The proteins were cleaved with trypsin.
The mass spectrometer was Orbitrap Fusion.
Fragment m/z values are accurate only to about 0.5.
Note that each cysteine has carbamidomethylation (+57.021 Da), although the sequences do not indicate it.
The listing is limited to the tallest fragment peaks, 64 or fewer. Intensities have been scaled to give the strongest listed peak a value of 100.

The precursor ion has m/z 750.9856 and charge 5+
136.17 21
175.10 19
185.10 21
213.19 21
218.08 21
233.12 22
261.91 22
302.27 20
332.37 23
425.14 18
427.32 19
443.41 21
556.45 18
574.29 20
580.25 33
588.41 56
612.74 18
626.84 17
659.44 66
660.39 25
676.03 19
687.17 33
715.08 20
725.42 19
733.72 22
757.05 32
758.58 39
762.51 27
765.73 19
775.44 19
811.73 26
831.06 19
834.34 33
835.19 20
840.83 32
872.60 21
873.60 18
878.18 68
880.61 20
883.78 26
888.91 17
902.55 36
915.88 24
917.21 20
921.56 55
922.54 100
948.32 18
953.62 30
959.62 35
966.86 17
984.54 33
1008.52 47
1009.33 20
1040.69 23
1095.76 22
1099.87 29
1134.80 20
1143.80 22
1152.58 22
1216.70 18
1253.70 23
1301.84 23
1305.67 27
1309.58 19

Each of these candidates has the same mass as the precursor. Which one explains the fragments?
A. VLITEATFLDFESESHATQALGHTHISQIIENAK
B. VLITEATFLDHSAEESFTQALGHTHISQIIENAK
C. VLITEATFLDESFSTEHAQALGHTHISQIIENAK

VLITEATFLDESFSTEHAQALGHTHISQIIENAK, option C. Number of matched b and y ions: 19 for A, 17 for B and 24 for C.

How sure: almost certain, 99%
Assigned peaks:
  1008.52 y27^3+
  902.55 y8
  959.62 y26^3+
  687.17 y6
  984.54 y18^2+
  840.83 y23^3+
  1099.87 y20^2+
  883.78 y24^3+
  811.73 y22^3+
  332.37 y3
  1253.70 y11
  1152.58 y10 or b21^2+
  185.10 a2
  218.08 y2
  213.19 b2
  880.61 y16^2+
  574.29 y5
  427.32 b4
  1216.70 y22^2+
  556.45 b5